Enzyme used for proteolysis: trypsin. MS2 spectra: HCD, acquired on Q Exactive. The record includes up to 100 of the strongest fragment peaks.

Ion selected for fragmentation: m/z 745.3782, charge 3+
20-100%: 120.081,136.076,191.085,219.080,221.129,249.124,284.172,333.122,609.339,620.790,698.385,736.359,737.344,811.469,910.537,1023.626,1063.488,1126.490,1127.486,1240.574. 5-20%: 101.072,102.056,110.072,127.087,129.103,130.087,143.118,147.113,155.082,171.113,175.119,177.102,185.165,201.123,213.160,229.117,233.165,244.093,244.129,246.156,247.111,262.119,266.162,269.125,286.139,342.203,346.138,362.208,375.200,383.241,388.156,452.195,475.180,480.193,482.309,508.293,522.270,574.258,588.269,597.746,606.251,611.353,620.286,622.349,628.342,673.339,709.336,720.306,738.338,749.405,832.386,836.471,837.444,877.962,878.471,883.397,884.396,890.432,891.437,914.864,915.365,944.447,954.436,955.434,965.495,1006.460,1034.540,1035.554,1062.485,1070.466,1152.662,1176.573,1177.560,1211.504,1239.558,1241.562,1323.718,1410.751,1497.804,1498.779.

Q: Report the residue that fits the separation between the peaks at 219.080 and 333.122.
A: The residue matching the gap of 114.042 is asparagine (N), residue mass 114.043.

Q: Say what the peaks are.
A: y7 811.469, y8 910.537, y6 698.385, imm. F 120.081, b2 219.080, y2 284.172, a2 191.085, y9 1023.626, b3 333.122, b12 1211.504, imm. E 102.056, y14(2+) 749.405, y1 147.113, y3 383.241, b4 480.193, y5 611.353, y14 1497.804, imm. H 110.072, y17(2+) isotope 878.471, b2-CH4SO 155.082, y2-H2O 266.162, b7-NH3 720.306, y1-H2O 129.103, a4 452.195, y4 482.309, int(ELV) 342.203, b3-CH4SO 269.125, y13 1410.751, y1-NH3 130.087, y10 1152.662, int(SSGN) 346.138, y12 1323.718, y17(2+) 877.962

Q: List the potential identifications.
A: {"M[Oxidation]ANFSGISSGNELVLSEVVHK": "near certain"}
Probably mixed in: TFLGDAM[Oxidation]DVFEAR [z=2] - y1 175.119, y2 246.156, b2 249.124, b3 362.208, y3 375.200, y4 522.270, y6 736.359, y7 883.397, y8 954.436, y10 1126.490